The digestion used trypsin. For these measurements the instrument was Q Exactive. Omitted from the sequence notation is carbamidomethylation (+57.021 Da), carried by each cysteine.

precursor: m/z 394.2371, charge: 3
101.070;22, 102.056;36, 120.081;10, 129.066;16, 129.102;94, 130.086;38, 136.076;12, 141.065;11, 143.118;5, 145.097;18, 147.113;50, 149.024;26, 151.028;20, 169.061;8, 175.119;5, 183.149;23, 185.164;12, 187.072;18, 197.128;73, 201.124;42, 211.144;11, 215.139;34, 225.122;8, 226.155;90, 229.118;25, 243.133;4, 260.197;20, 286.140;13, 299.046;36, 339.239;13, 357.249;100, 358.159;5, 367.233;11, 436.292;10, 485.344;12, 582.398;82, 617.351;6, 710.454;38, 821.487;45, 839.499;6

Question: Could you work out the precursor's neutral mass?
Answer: Computed: 1179.689 Da. Method: (m/z − 1.00728) × 3.

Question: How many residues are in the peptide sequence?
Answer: 11 residues long.

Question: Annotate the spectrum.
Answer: 147.113 y1 +K; 260.197 y2 +L; 357.249 y3 +P; 485.344 y4 +K; 582.398 y5 +P; 710.454 y7 +GA; 839.499 y8 +E; 243.133 b2 +EL; 129.102 y1-H2O; 130.086 y1-NH3; 339.239 y3-H2O; 821.487 y8-H2O; 225.122 b2-H2O; 102.056 a1; 215.139 a2; 101.070 internal GA-CO; 129.066 internal GA; 169.061 internal EG-H2O; 183.149 internal PL-CO; 187.072 internal EG; 201.124 internal VE-CO; 211.144 internal PL; 226.155 internal PK; 229.118 internal VE; 286.140 internal VEG; 436.292 internal PKPL

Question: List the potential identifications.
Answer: ELVEGAPKPLK, almost certain